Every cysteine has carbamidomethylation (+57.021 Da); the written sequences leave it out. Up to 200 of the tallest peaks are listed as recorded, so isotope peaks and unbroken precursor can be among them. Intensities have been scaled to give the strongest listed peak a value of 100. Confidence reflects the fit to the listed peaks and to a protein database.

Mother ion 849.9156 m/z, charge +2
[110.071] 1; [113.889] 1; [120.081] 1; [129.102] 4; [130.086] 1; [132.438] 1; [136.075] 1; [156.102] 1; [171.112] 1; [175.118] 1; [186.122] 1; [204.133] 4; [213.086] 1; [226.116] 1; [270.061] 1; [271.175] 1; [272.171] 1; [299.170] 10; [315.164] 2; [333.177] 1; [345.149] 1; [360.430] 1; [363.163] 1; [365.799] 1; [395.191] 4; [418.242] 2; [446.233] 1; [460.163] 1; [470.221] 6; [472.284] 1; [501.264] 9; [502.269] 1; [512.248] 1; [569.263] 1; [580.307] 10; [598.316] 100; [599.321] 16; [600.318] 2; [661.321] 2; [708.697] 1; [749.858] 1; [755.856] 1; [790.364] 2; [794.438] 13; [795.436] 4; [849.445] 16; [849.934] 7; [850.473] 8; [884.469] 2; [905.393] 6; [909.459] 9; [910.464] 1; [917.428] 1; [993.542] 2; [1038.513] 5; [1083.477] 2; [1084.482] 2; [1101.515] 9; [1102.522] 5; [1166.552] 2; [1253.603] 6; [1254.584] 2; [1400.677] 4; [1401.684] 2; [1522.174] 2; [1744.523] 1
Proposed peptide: LGQFSQEDPVPPAEGK (prob. 99%)
Modifications: none
Molecular formula: C75H115N19O26
Error: -5.5 ppm
Protein: Protein TESPA1 (TESPA1, A2RU30)
Residues: 336-351
Taxon: Homo sapiens
Residues the ladder does not order: L1-G2, P9-V10, P12-A13, G15-K16
Interpreted peaks: 204.133 is y2 | 333.177 is y3 | 501.264 is y5 | 598.316 is y6 | 794.438 is y8 | 909.459 is y9 | 1038.513 is y10 | 1166.552 is y11 | 1253.603 is y12 | 1400.677 is y13 | 171.112 is b2 | 299.170 is b3 | 446.233 is b4 | 661.321 is b6 | 790.364 is b7 | 905.393 is b8 | 1101.515 is b10 | 129.102 is y1-H2O | 130.086 is y1-NH3 | 186.122 is y2-H2O | 315.164 is y3-H2O | 580.307 is y6-H2O | 755.856 is y14-H2O^2 | 1084.482 is b10-NH3 | 271.175 is a3 | 418.242 is a4 | 213.086 is int DP | 363.163 is int QFS | 395.191 is int PPAE | 460.163 is int SQED | 120.081 is Imm-F | 502.269 is y5 M+1 | 599.321 is y6 M+1 | 795.436 is y8 M+1 | 910.464 is y9 M+1 | 1102.522 is b10 M+1 | 1401.684 is y13 M+1

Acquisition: This one is from Homo sapiens. Fragmented by HCD.